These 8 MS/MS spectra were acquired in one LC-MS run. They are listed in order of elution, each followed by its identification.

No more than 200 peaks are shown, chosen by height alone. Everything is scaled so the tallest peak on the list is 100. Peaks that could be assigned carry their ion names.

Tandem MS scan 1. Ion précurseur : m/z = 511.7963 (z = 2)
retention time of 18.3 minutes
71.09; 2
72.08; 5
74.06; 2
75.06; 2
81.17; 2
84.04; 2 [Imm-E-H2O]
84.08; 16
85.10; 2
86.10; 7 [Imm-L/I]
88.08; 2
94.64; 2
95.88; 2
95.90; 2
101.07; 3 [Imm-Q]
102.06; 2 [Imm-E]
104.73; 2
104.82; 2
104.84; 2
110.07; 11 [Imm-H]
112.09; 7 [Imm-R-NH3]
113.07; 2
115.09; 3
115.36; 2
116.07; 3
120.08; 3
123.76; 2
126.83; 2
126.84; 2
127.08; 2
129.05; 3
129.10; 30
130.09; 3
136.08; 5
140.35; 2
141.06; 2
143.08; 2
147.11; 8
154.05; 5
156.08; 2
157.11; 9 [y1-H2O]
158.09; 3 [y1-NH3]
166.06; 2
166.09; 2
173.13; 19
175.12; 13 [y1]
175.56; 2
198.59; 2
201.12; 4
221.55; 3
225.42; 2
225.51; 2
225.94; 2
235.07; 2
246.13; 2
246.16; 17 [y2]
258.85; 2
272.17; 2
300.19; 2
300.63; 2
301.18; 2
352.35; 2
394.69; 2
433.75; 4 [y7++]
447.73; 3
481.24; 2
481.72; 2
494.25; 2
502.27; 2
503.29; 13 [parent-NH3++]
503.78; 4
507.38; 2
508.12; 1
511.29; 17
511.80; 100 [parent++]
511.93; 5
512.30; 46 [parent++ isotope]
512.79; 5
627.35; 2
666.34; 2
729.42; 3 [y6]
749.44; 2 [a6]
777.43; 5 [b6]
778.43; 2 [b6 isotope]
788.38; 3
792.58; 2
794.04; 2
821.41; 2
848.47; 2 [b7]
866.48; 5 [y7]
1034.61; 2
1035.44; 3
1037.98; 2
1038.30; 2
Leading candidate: RHLLQEAR [0.90]
Modifications: none | Monoisotopic mass: 1021.5781 Da | Intensity explained: 51% | Bond coverage: 4 of 7 | Protein match: Protein transport protein Sec16A (SEC16A, O15027) | Organism: Homo sapiens | Stretches of unproven order: L3-E6

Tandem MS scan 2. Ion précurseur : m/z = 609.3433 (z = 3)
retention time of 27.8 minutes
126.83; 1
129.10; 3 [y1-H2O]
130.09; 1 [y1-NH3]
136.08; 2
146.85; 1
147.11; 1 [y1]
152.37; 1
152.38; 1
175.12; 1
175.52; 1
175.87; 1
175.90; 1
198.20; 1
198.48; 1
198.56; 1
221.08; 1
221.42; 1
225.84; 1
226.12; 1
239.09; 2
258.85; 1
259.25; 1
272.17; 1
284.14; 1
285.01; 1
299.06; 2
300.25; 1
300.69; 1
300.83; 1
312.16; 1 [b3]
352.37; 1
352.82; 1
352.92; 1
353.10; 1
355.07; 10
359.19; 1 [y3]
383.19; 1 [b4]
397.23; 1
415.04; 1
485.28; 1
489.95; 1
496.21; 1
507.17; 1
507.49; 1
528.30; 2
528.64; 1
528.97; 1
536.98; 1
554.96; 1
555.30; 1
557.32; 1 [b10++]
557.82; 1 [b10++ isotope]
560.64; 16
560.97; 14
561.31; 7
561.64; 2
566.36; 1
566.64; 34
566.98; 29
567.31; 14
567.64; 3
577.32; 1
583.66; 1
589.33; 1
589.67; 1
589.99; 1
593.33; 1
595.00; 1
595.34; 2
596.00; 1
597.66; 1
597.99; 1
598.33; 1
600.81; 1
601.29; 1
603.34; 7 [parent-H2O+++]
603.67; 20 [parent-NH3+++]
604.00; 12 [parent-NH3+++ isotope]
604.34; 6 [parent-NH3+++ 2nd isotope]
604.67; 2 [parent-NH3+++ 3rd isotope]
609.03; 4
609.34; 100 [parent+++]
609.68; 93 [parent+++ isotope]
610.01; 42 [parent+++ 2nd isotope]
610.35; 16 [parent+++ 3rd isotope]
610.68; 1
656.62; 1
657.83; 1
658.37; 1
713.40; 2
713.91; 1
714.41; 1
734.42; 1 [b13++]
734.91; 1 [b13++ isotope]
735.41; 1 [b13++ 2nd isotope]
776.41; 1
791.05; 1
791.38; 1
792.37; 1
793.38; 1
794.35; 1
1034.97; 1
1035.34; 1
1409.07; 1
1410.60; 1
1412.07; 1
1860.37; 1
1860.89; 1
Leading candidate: [-17.0265]-QLSALHRAPRPTRPDK [0.90]
Modifications: cyclisation to pyroglutamate on the N-terminus | Monoisotopic mass: 1825.0071 Da | Intensity explained: 60% | Bond coverage: 5 of 15 | Protein match: Large ribosomal subunit protein eL15 (RPL15, P61313) | Organism: Homo sapiens | Stretches of unproven order: Q1-S3, L5-R10, P11-R13, P14-D15

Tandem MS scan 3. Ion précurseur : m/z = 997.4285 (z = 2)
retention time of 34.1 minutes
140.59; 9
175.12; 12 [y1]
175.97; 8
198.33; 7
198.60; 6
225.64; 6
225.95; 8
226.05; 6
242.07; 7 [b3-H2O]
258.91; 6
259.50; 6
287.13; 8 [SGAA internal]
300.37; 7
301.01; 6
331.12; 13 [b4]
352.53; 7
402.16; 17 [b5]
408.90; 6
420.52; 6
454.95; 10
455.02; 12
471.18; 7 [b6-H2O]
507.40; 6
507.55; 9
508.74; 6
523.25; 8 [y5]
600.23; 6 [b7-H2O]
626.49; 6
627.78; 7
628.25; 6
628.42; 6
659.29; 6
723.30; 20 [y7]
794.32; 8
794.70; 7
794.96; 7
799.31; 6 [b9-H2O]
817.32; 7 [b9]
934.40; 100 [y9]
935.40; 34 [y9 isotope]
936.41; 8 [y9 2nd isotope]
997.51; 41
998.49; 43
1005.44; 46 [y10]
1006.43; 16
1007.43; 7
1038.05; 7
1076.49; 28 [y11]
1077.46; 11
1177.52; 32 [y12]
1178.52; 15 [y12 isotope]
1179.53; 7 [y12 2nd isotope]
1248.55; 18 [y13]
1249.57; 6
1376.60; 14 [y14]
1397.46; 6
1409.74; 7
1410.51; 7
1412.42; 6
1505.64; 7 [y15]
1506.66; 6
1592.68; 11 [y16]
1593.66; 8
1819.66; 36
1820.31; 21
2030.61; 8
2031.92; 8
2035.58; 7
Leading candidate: DSGAASEQATAAPNPCSSSSR [0.99]
Modifications: none | Monoisotopic mass: 1992.8443 Da | Intensity explained: 50% | Bond coverage: 12 of 20 | Protein match: Lipase maturation factor 2 (LMF2, Q9BU23) | Organism: Homo sapiens | Stretches of unproven order: D1-A4, P13-N14, P15-C16

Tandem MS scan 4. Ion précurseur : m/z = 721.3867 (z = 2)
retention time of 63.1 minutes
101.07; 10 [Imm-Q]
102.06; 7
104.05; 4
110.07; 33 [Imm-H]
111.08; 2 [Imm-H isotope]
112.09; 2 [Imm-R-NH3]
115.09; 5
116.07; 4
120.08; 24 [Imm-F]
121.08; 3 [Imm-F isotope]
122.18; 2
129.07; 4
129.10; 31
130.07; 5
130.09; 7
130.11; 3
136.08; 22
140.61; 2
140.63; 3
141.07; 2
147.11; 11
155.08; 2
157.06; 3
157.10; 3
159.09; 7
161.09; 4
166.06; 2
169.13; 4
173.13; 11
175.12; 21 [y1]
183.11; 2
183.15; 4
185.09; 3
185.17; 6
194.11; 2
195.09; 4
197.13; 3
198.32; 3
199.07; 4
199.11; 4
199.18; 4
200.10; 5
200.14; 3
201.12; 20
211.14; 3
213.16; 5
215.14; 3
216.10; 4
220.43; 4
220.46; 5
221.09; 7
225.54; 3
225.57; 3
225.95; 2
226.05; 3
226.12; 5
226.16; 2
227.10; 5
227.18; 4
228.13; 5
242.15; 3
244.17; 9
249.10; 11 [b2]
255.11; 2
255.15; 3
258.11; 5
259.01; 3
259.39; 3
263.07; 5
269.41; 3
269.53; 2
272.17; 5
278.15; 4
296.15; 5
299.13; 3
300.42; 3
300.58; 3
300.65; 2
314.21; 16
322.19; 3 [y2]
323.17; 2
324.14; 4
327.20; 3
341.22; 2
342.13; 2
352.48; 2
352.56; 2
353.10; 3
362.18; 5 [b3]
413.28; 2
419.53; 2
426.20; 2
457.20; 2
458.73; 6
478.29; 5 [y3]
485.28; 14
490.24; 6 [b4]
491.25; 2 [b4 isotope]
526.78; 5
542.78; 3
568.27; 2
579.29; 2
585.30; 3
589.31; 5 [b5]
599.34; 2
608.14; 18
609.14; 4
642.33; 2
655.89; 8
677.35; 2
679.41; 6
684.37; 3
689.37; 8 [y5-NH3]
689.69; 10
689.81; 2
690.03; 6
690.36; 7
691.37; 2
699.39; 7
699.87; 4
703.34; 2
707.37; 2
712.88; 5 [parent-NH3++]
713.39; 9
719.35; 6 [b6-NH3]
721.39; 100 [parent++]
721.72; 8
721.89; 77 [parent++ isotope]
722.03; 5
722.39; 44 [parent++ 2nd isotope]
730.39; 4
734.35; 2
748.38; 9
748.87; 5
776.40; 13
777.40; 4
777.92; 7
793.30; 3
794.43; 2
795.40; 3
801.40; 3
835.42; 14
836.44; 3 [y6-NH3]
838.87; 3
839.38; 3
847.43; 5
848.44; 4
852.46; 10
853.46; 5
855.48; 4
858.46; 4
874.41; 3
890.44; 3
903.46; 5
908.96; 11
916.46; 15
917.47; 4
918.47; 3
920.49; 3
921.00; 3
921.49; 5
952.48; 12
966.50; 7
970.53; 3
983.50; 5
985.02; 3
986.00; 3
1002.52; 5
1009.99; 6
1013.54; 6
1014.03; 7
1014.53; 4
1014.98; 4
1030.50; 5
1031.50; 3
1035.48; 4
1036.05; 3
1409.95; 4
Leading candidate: [-17.0265]-QHIQVFIDRFR [0.90]
Modifications: cyclisation to pyroglutamate on the N-terminus | Monoisotopic mass: 1440.7626 Da | Intensity explained: 33% | Bond coverage: 7 of 10 | Protein match: ATP-binding cassette sub-family F member 3 (ABCF3, Q9NUQ8) | Organism: Homo sapiens | Stretches of unproven order: Q1-H2, F6-D8

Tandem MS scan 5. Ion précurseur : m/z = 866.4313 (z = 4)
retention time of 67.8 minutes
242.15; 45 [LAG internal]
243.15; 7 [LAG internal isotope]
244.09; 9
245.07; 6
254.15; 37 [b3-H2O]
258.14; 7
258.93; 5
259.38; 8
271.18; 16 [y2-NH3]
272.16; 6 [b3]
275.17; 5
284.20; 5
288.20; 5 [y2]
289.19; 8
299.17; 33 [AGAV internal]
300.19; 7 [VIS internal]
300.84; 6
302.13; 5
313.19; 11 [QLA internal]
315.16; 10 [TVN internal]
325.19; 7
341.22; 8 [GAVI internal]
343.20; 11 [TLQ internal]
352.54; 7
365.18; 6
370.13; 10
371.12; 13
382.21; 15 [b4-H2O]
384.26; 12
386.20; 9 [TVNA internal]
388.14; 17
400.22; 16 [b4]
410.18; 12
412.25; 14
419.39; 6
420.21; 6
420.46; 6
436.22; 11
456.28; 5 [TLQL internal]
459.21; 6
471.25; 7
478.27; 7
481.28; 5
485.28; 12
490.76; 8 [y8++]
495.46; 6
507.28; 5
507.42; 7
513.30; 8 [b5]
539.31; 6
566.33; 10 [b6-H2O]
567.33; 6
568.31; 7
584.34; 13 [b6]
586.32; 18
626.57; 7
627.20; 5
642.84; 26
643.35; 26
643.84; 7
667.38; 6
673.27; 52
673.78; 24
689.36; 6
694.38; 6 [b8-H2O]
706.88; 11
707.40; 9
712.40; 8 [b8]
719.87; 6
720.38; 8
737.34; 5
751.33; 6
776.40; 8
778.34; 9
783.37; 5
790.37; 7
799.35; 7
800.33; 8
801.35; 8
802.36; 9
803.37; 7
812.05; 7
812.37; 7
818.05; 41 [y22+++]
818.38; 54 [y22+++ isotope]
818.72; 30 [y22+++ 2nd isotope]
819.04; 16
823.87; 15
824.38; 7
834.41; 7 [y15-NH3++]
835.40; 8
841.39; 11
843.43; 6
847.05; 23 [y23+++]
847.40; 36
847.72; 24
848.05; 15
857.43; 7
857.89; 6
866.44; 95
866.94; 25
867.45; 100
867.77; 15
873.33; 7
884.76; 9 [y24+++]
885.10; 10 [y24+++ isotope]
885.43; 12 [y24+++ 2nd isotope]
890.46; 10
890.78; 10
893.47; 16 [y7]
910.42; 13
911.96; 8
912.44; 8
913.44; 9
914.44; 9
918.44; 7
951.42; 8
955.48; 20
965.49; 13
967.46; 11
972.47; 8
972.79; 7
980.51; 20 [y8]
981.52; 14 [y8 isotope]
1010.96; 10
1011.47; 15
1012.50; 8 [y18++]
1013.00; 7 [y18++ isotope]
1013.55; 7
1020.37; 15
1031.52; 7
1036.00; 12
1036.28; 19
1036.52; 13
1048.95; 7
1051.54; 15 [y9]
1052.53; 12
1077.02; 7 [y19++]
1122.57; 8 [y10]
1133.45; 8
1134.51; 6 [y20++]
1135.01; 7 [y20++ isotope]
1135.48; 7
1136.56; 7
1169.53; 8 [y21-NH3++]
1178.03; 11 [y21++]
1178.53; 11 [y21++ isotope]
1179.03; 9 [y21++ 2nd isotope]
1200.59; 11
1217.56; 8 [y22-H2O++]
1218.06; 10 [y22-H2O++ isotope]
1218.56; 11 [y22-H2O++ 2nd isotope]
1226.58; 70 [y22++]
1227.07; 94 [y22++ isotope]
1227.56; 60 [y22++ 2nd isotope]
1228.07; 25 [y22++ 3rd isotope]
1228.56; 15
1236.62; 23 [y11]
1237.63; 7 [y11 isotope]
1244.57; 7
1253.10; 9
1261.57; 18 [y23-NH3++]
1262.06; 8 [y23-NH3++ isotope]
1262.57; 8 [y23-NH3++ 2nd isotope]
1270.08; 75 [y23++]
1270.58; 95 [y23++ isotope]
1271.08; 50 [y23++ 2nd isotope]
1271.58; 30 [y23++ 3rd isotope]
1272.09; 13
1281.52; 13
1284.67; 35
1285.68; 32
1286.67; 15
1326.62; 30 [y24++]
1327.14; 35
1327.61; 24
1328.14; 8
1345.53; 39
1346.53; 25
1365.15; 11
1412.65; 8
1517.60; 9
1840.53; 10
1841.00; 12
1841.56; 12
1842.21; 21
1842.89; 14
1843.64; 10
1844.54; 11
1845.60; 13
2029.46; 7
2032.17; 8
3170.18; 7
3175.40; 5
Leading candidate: GTLQLAGAVISPSDEDSHTFTVNAASGEQYKLR [0.90]
Modifications: none | Monoisotopic mass: 3461.7063 Da | Intensity explained: 43% | Bond coverage: 18 of 32 | Protein match: Oxysterol-binding protein-related protein 11 (OSBPL11, Q9BXB4) | Organism: Homo sapiens | Stretches of unproven order: G1-L3, G7-A8, D16-V22, G27-K31, L32-R33

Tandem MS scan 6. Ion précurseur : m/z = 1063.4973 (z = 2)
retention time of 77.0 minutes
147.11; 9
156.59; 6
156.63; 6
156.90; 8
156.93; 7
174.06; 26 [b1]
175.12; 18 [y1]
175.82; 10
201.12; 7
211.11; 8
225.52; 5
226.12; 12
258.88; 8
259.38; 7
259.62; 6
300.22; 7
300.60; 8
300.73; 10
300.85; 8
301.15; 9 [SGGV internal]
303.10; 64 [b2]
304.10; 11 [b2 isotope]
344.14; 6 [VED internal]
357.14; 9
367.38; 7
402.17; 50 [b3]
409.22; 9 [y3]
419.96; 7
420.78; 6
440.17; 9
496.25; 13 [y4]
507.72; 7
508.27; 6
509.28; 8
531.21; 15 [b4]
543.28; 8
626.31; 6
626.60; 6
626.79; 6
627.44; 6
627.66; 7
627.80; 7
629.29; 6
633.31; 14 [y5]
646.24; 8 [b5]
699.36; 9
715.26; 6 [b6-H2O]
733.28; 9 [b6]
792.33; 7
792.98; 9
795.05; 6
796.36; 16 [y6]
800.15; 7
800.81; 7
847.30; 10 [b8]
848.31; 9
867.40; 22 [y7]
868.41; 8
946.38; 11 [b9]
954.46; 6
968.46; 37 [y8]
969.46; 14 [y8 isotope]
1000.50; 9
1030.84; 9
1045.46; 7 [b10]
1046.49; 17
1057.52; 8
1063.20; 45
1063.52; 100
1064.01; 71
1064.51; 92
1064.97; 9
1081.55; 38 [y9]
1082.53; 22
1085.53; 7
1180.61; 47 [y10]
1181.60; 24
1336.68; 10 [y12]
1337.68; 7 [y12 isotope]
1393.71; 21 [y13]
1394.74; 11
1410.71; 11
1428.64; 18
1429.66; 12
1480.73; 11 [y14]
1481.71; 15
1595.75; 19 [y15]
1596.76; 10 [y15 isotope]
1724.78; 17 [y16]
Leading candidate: [+42.0106]-MEVEDSGGVVLTAYHSYAR [0.99]
Modifications: acetylation on the N-terminus | Monoisotopic mass: 2124.9786 Da | Intensity explained: 41% | Bond coverage: 17 of 18 | Protein match: Rho GTPase-activating protein 28 (ARHGAP28, Q9P2N2) | Organism: Homo sapiens | Stretches of unproven order: Y17-A18

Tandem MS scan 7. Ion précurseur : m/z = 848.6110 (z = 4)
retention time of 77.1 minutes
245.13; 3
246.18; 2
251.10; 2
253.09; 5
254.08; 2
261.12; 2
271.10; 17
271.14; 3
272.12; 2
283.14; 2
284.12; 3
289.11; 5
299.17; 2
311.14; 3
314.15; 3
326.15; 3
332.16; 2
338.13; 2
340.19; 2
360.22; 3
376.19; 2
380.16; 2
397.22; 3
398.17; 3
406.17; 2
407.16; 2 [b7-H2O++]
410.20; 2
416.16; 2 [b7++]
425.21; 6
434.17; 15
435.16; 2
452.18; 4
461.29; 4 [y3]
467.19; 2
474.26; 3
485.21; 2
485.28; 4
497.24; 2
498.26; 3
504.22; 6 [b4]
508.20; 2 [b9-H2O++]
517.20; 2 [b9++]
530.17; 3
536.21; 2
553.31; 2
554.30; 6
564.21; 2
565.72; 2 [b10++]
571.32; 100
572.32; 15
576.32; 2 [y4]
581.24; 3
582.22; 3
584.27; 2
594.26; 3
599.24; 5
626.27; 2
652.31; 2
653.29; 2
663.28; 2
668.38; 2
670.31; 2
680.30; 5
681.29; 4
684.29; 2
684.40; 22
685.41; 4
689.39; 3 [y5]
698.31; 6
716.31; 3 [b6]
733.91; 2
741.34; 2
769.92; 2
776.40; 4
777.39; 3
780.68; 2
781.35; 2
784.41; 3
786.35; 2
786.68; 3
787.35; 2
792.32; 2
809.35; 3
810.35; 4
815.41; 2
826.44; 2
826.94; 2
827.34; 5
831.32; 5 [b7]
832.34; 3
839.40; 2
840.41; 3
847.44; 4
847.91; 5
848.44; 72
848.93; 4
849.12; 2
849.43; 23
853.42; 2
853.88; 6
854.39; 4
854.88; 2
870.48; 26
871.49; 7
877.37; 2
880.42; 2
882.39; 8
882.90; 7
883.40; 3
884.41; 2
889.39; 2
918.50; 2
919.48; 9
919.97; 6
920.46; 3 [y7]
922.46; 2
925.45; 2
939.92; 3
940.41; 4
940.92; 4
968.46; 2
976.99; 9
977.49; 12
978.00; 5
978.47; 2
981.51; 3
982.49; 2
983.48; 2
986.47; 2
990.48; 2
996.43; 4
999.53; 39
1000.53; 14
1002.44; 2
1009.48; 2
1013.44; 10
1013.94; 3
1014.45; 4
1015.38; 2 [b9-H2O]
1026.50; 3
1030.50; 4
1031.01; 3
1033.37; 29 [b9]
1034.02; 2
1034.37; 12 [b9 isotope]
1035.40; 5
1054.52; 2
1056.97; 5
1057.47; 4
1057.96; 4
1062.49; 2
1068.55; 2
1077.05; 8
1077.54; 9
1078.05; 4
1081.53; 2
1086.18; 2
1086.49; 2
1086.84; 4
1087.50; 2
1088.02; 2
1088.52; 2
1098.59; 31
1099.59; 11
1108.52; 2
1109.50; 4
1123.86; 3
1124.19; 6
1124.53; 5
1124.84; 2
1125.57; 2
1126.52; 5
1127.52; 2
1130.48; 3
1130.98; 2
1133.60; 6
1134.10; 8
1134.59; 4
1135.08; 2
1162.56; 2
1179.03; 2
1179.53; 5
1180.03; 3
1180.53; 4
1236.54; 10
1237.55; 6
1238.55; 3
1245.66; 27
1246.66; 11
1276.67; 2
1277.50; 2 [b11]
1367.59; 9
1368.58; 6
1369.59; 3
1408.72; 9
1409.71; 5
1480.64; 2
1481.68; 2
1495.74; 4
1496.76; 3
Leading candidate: MRSEPDDSDPFSFDGPEIMGCTGCQIDWKK [0.90]
Modifications: none | Monoisotopic mass: 3390.4301 Da | Intensity explained: 8% | Bond coverage: 10 of 29 | Protein match: Nucleosome assembly protein 1-like 1 (NAP1L1, P55209) | Organism: Homo sapiens | Stretches of unproven order: M1-E4, P5-D6, S8-D9, S12-G23, C24-Q25, W28-K30
Likely also present: NSSYFVEWIPNNVK [z=2] - y2 246.18, b3 289.11, y3 360.22, b4 452.18, y4 474.26, y5 571.32, b5 599.24, y6 684.40, b6 698.31, y7 870.48, y8 999.53, y9 1098.59, y10 1245.66, y11 1408.72, y12 1495.74

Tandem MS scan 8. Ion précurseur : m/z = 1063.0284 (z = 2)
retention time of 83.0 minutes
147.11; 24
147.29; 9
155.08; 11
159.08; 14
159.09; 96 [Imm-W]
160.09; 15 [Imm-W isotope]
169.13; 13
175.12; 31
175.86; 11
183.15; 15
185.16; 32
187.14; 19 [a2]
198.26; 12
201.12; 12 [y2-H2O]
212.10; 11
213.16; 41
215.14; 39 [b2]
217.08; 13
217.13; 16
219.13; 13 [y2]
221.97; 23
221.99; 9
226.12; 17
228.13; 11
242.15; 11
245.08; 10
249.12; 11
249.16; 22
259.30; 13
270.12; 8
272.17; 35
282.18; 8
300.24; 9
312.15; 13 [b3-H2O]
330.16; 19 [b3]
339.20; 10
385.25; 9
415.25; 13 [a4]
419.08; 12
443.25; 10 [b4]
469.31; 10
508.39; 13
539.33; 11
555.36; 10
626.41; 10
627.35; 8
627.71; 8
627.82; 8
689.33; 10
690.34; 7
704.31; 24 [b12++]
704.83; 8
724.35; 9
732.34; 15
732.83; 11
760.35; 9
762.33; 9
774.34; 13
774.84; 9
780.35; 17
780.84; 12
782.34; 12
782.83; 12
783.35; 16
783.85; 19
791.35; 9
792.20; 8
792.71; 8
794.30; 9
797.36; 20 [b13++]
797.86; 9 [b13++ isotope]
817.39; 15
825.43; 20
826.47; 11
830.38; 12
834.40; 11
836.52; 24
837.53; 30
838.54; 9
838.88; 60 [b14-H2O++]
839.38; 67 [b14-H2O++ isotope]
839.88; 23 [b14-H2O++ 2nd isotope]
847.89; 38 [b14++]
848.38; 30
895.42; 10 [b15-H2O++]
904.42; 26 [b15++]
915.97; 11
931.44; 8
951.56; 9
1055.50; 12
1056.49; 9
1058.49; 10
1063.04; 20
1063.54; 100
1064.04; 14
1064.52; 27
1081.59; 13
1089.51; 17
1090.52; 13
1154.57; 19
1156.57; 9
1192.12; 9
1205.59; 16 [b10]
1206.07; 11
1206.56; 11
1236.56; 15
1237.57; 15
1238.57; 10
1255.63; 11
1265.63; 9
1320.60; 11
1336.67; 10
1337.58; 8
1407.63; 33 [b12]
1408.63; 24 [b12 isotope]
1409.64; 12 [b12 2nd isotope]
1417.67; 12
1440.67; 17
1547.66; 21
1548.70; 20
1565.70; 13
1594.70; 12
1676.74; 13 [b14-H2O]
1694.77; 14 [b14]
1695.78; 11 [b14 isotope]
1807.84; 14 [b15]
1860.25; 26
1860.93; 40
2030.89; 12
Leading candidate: LTDIQYGREESDWTIVLS [0.98]
Modifications: none | Monoisotopic mass: 2124.0375 Da | Intensity explained: 30% | Bond coverage: 9 of 17 | Protein match: Branched-chain-amino-acid aminotransferase, cytosolic (BCAT1, P54687) | Organism: Homo sapiens | Stretches of unproven order: L1-T2, Q5-E10, S11-D12, L17-S18

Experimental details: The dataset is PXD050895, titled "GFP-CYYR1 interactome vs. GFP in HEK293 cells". The sample was prepared from Homo sapiens. Experimental condition: strain: HEK293; material: cell lysate; extract: GFP-Trap affinity pull-down. The peptides come from proteins digested with trypsin. Peptides were fragmented with HCD and the spectra were recorded on Q Exactive HF-X.